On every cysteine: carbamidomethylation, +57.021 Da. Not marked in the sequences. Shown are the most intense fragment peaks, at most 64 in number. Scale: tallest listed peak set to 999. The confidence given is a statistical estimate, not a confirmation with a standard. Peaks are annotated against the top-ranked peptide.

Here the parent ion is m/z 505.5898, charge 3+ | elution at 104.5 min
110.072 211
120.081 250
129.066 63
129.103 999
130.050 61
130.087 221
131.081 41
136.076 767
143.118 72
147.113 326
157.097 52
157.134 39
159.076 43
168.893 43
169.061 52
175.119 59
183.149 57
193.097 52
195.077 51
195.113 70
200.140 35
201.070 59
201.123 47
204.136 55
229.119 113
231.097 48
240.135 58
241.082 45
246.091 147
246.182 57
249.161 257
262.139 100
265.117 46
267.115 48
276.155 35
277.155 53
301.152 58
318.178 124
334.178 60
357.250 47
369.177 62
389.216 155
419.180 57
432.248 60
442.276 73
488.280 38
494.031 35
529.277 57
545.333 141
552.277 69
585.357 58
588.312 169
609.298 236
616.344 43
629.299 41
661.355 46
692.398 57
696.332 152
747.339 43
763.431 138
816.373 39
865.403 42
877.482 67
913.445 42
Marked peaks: {"y1": 147.11, "y2": 204.14, "y3": 318.18, "y4": 389.22, "y4++": 195.11, "y5": 552.28, "y6": 609.30, "y7": 696.33, "b2": 277.16, "b3": 334.18, "b6": 661.36, "y1-H2O": 129.10, "y1-NH3": 130.09, "y3-NH3": 301.15, "a2": 249.16, "immonium Y": 136.08}
Candidates:
1) IYGVIDASSGYANGK (prob. 99%)
Modified residues: none
Bonds covered: 10 of 14
From protein: Peptide methionine sulfoxide reductase MsrA/MsrB (msrAB, O25011)
Location: 55-69
Species: Helicobacter pylori

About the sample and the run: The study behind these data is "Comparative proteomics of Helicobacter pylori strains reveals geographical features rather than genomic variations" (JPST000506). The sample: organism: Helicobacter pylori. The digestion used trypsin.